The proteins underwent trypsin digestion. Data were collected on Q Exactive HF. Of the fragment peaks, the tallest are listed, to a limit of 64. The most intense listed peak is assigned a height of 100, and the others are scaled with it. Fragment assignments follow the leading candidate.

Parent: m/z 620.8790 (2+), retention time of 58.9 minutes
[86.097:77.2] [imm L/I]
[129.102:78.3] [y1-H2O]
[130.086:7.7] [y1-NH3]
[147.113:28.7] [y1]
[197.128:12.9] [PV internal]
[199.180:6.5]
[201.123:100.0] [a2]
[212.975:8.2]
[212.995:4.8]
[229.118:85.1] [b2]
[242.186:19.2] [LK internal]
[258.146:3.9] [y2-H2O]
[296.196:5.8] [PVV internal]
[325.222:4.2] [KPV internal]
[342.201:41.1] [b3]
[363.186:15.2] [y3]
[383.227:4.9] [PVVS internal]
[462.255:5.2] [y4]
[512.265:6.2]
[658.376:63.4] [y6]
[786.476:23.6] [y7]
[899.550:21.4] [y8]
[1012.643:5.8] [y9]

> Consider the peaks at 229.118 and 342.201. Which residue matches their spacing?
Delta = 113.083; match: leucine or isoleucine (L/I) (residue mass 113.084).

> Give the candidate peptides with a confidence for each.
DIILKPVVSEK
Match confidence: 0.99
Other contenders: none